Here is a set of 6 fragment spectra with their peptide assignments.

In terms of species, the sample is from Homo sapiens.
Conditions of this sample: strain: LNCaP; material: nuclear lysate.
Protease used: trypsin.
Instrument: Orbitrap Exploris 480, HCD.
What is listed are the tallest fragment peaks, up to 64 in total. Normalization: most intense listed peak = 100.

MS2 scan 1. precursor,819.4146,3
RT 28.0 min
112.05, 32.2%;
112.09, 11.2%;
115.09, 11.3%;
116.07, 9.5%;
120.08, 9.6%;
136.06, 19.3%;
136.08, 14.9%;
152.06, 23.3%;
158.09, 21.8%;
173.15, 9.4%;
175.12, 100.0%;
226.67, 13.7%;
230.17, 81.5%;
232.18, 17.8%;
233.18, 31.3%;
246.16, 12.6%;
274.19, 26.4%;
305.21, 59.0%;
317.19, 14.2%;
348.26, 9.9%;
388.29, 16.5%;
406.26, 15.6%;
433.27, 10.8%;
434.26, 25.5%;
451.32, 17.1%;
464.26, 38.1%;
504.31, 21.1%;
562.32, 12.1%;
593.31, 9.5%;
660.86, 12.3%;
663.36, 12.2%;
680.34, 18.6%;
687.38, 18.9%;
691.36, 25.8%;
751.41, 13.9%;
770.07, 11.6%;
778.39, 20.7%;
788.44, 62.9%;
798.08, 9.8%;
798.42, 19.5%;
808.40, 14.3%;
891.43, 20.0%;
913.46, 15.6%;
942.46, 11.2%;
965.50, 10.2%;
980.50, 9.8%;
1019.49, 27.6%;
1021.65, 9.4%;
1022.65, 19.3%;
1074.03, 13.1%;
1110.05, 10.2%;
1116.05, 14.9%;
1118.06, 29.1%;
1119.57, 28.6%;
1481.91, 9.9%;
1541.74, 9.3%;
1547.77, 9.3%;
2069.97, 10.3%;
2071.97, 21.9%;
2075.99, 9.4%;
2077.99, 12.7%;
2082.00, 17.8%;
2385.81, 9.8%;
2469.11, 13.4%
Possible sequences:
  [TMTpro]-EQESYK[TMTpro]QM[Oxidation]QSEFAAR, confident
Identified fragments: [(175.12, "y1"), (305.21, "intact tag"), (464.26, "y4"), (1019.49, "y9-CH4SO"), (691.36, "b3"), (434.26, "b1"), (158.09, "y1-NH3"), (778.39, "b4"), (891.43, "y8-CH4SO"), (798.42, "precursor-CH4SO+++ iso1"), (687.38, "b6++"), (680.34, "y6"), (406.26, "a1"), (136.08, "Imm-Y"), (808.40, "y7"), (317.19, "y3"), (751.41, "b7++"), (246.16, "y2"), (663.36, "a3"), (562.32, "b2"), (112.09, "Imm-R-NH3"), (798.08, "precursor-CH4SO+++"), (120.08, "Imm-F"), (593.31, "y5")]

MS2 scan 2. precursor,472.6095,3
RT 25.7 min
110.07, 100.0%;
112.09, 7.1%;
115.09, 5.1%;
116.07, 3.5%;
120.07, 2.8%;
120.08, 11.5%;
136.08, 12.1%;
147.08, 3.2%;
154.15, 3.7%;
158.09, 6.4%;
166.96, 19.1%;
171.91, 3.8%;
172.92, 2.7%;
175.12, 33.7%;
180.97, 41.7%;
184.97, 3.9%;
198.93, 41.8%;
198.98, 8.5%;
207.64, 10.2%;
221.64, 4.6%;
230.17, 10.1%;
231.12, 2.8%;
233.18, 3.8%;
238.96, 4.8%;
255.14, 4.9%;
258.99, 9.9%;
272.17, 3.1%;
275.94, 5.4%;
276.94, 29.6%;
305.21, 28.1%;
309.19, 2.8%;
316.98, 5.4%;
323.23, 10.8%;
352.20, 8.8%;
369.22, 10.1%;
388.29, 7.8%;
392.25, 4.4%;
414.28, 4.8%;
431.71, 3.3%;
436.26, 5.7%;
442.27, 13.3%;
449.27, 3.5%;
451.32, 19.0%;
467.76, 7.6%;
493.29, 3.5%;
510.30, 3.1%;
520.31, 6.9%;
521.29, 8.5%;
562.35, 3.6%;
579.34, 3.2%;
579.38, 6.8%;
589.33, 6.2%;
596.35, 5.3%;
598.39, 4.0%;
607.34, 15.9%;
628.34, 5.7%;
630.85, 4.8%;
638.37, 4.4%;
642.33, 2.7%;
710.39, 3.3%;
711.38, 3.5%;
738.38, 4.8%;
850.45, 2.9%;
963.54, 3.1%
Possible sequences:
  [TMTpro]-MIRDNLPPR, fairly confident
Identified fragments: [(175.12, "y1"), (305.21, "intact tag"), (369.22, "y3"), (352.20, "y3-NH3"), (467.76, "b5++"), (112.09, "Imm-R-NH3"), (158.09, "y1-NH3"), (436.26, "b1"), (596.35, "y5"), (255.14, "y2-NH3"), (711.38, "y6"), (272.17, "y2"), (963.54, "y8-NH3"), (850.45, "y7-NH3")]

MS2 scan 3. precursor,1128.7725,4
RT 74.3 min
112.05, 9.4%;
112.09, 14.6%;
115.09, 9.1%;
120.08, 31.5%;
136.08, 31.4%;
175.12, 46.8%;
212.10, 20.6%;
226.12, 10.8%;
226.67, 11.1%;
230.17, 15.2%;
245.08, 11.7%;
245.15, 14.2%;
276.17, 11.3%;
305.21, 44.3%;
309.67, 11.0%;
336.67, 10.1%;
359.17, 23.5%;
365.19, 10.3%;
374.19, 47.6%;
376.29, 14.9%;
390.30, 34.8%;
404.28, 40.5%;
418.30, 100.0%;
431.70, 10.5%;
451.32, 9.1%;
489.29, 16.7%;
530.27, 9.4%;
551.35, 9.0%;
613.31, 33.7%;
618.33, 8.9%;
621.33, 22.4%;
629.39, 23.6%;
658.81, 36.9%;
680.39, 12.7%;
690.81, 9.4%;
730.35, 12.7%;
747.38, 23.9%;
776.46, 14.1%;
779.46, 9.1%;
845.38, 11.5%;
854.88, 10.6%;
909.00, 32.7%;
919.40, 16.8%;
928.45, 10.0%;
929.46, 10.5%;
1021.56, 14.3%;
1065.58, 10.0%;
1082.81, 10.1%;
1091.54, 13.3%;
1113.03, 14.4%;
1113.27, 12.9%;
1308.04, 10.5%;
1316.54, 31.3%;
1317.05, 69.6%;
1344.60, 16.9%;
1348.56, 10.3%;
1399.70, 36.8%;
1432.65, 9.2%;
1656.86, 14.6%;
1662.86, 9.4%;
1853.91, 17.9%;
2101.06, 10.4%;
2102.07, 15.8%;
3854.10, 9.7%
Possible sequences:
  [TMTpro]-LPNFLSVEPRPFDPQYYEDEFEDEEM[Oxidation]LDEEGRTR, fairly confident
Identified fragments: [(418.30, "b1"), (374.19, "y6++"), (175.12, "y1"), (305.21, "intact tag"), (658.81, "y11-CH4SO++"), (390.30, "a1"), (613.31, "internal PRPFD"), (909.00, "b13++"), (120.08, "Imm-F"), (136.08, "Imm-Y"), (747.38, "y6"), (629.39, "b3"), (359.17, "internal PNF"), (212.10, "internal PN"), (489.29, "y4"), (112.09, "Imm-R-NH3"), (1021.56, "b15++"), (245.15, "y4++"), (776.46, "b4"), (730.35, "y6-NH3"), (245.08, "internal ED"), (845.38, "y7-NH3"), (276.17, "y2"), (309.67, "y5++"), (226.12, "internal PQ"), (431.70, "y7++"), (365.19, "y6-H2O++"), (1348.56, "y21++"), (690.81, "y11++"), (618.33, "y5")]

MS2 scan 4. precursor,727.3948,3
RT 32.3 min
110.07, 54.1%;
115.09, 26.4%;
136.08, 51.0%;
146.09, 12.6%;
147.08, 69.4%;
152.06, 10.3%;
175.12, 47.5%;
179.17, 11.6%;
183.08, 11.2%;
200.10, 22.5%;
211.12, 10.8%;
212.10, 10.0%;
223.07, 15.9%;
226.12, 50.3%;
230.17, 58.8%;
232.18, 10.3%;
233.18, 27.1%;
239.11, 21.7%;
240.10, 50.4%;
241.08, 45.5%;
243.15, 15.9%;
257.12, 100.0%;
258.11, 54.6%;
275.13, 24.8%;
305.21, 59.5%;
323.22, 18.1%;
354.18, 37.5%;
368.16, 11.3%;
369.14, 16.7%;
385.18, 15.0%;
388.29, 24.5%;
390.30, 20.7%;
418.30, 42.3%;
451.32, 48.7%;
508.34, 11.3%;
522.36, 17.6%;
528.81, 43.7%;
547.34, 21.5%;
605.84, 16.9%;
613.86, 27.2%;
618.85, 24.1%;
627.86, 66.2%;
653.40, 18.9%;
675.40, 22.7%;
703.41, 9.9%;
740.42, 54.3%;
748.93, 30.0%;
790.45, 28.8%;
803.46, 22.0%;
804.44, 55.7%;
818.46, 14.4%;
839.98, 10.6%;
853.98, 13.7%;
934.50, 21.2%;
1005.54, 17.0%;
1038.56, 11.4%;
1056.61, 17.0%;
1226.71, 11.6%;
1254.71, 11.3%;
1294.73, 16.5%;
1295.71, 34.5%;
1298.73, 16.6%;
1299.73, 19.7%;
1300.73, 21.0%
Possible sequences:
  [TMTpro]-LANRAPEPTPQQVAQQQ, confident
Identified fragments: [(257.12, "y2-H2O"), (147.08, "y1"), (627.86, "b9++"), (305.21, "intact tag"), (804.44, "b12++"), (258.11, "y2-NH3"), (740.42, "b11++"), (528.81, "b7++"), (418.30, "b1"), (354.18, "internal PQQ"), (275.13, "y2"), (618.85, "b9-H2O++"), (390.30, "a1"), (1056.61, "b7"), (385.18, "y3-H2O"), (853.98, "b13++"), (1226.71, "a9"), (1254.71, "b9")]

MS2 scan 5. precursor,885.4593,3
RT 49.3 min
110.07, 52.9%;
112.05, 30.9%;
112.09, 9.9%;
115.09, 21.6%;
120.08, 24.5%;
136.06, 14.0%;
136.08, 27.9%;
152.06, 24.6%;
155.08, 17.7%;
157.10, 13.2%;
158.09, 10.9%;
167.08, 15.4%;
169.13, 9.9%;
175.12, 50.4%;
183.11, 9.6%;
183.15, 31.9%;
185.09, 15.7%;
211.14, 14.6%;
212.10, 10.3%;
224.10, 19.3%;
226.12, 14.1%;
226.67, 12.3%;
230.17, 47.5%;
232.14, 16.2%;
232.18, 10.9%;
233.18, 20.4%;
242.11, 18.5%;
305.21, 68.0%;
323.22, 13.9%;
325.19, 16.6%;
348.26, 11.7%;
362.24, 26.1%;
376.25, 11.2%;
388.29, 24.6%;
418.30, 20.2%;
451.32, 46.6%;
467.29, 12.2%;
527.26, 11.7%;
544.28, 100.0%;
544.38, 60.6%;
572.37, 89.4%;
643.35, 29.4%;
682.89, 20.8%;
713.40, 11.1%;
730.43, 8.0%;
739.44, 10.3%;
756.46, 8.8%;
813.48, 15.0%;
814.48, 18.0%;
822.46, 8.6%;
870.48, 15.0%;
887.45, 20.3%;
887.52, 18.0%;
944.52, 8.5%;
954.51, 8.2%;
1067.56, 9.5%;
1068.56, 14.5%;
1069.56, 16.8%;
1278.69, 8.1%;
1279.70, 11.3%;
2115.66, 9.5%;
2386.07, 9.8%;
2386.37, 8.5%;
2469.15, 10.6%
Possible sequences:
  [TMTpro]-GPIPSGMQGPSPINM[Oxidation]GAVVPQGSR, fairly confident
Identified fragments: [(544.28, "y5"), (572.37, "b3"), (305.21, "intact tag"), (544.38, "a3"), (175.12, "y1"), (643.35, "y6"), (362.24, "b1"), (224.10, "internal PSG-H2O"), (242.11, "internal PSG"), (325.19, "internal PIN"), (813.48, "b6"), (870.48, "y9"), (527.26, "y5-NH3"), (158.09, "y1-NH3"), (112.09, "Imm-R-NH3"), (1067.56, "y11-CH4SO"), (756.46, "b5"), (944.52, "b7")]

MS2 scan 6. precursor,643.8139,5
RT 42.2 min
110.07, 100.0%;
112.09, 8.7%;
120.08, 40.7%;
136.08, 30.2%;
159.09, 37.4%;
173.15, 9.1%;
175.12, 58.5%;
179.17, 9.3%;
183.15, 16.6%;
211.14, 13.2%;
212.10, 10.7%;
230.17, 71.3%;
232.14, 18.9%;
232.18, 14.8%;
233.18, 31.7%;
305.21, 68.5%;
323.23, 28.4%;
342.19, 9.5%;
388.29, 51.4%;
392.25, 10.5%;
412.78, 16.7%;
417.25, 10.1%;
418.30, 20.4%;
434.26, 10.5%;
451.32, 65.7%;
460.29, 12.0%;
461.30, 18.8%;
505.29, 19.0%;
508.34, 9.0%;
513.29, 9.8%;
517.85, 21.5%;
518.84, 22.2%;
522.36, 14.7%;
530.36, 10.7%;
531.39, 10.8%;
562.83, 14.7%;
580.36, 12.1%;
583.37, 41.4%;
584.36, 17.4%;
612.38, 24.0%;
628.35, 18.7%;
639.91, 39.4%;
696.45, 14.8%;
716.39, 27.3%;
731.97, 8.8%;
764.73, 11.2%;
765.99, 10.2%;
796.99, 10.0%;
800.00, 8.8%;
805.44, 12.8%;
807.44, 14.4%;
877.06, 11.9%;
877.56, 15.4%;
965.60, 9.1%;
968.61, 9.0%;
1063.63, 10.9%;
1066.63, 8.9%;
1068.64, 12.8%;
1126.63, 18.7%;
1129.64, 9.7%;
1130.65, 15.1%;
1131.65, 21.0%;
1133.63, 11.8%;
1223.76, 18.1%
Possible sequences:
  [TMTpro]-SK[TMTpro]PLMLIAPK[TMTpro]PQDK[TMTpro]K[TMTpro], confident
Identified fragments: [(305.21, "intact tag"), (451.32, "y1"), (583.37, "b5++"), (639.91, "b6++"), (612.38, "y5++"), (517.85, "b4++"), (461.30, "b3++"), (1223.76, "y5"), (412.78, "b2++"), (877.56, "y7++ iso1"), (696.45, "b7++"), (877.06, "y7++"), (392.25, "b1"), (342.19, "internal PLM"), (731.97, "b8++")]